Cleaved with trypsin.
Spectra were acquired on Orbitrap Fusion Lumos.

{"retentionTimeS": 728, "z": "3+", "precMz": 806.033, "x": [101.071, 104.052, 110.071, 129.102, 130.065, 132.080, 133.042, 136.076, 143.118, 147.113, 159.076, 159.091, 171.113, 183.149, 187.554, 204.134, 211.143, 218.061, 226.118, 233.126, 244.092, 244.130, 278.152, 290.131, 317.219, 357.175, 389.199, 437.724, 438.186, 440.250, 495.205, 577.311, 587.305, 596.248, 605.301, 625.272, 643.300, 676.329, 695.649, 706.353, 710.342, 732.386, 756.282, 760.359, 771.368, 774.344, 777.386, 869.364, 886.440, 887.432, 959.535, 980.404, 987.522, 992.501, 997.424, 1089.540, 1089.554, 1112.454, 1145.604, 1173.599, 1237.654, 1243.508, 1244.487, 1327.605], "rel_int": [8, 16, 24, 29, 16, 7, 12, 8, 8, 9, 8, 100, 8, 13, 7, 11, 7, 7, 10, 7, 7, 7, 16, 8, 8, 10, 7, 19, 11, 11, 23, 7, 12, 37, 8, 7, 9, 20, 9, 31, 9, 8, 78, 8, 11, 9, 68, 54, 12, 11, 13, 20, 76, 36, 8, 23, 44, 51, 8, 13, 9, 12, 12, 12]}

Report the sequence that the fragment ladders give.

The precursor ion (m/z 806.033, charge 3+) has a neutral mass of 2415.077 Da.

The y ladder begins at 19.018 (water plus a proton) and is read from the C-terminus:
y1 147.113: +128.095 = K
y2 278.152: +131.039 = M
y3 438.186: +160.034 = C(+57.02)
y4 495.205: +57.019 = G
y5 596.248: +101.043 = T
y6 756.282: +160.034 = C(+57.02)
y7 869.364: +113.082 = L/I
y8 997.424: +128.060 = Q
y9 1112.454: +115.030 = D
y10 1243.508: +131.054 = M
Difference between MH+ and the last y ion: 1172.58 = residues left unassigned

b series (read from the N-terminus; start 1.007, a proton):
b? 440.250: +439.243 = residues left unassigned
b? 577.311: +137.061 = H
b? 706.353: +129.042 = E
b? 777.386: +71.033 = A
b? 987.522: +210.136 = possibly L/I + P
b? 1173.599: +186.077 = W

That gives [439.243]HEA[210.136]WMDQLC[+57.0215]TGC[+57.0215]MK; these steps do not settle the rest. Each L may be isoleucine.

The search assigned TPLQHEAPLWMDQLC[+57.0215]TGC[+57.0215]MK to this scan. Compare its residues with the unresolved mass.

TPLQ accounts for the 439.243 gap (calc. 439.243).
PL accounts for the 210.136 gap (calc. 210.137).
Total: 2415.084 Da calculated, 2415.077 Da from the precursor.

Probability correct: 99%
Fragment annotation:
m/z 159.091: imm W
m/z 756.282: y6
m/z 987.522: b9
m/z 777.386: b7
m/z 869.364: y7
m/z 1112.454: y9
m/z 596.248: y5
m/z 706.353: b6
m/z 129.102: y1-H2O
m/z 110.071: imm H
m/z 495.205: y4
m/z 980.404: y8-NH3
m/z 437.724: b8 2+
m/z 104.052: imm M
m/z 278.152: y2
m/z 959.535: a9
m/z 183.149: int(PL-CO)
m/z 1173.599: b10
m/z 1243.508: y10
m/z 133.042: imm C(cam)
m/z 587.305: b10 2+
m/z 440.250: b4
m/z 438.186: y3
m/z 357.175: int(DQL)
m/z 147.113: y1
m/z 710.342: b12 2+
m/z 1145.604: a10
m/z 101.071: imm Q
m/z 605.301: int(PLQHE)
m/z 997.424: y8
m/z 159.076: int(TG)
m/z 760.359: b7-NH3
m/z 171.113: a2
m/z 211.143: int(PL)
m/z 389.199: b7 2+
m/z 577.311: b5
m/z 244.092: int(DQ)
m/z 218.061: int(GC[+57.0215])